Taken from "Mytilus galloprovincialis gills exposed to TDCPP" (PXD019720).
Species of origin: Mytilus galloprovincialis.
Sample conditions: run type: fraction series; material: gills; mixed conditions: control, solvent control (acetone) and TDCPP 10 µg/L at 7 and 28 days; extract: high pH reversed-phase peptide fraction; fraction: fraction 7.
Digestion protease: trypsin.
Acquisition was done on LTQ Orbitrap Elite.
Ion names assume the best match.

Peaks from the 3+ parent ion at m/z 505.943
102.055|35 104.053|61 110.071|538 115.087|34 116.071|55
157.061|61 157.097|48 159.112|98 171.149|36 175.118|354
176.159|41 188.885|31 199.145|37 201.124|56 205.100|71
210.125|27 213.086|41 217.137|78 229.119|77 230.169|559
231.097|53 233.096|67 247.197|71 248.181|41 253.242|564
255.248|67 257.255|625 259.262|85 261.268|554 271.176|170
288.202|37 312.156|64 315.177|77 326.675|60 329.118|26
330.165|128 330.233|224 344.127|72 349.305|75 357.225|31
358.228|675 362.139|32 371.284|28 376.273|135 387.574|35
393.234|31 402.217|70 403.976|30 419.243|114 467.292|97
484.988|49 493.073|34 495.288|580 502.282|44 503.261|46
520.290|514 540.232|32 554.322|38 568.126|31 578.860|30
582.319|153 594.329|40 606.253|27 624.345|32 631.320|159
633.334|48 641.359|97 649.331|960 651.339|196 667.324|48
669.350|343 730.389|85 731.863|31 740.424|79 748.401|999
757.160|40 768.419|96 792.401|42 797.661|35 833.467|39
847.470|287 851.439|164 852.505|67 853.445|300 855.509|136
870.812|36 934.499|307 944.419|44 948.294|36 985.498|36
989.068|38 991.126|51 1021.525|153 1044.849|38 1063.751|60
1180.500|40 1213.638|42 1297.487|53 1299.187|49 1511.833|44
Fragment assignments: [(748.40, "y6"), (649.33, "y5"), (358.23, "b1"), (495.29, "b2"), (230.17, "whole tag"), (110.07, "imm(H)"), (520.29, "y4"), (175.12, "y1"), (669.35, "b4"), (934.50, "y8"), (847.47, "y7"), (330.23, "a1"), (651.34, "b4-H2O"), (271.18, "y2-NH3"), (631.32, "y5-H2O"), (582.32, "b3"), (1021.53, "y9"), (330.17, "internal-VET"), (419.24, "y3"), (467.29, "a2"), (641.36, "a4"), (768.42, "b5"), (730.39, "y6-H2O"), (740.42, "a5"), (229.12, "internal-VE"), (344.13, "internal-ETM-H2O"), (205.10, "internal-TM-CO"), (402.22, "y3-NH3"), (233.10, "internal-TM"), (312.16, "internal-VET-H2O"), (104.05, "imm(M)"), (201.12, "internal-VE-CO"), (231.10, "internal-ET"), (503.26, "y4-NH3"), (502.28, "y4-H2O"), (213.09, "internal-ET-H2O"), (554.32, "a3"), (199.15, "internal-VV"), (288.20, "y2"), (171.15, "internal-VV-CO"), (102.06, "imm(E)"), (362.14, "internal-ETM"), (210.13, "y3++")]
Matches:
- [TMT6plex]-QHSSVVETMLR [99%]
Modifications: a TMT 6/10/11-plex tag on the N-terminus; Formula: C61[13C]4H111N18[15N]O20S; Intensity explained: 65%; Backbone bonds with an ion: 10 of 10; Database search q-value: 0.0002; Organism: Mytilus galloprovincialis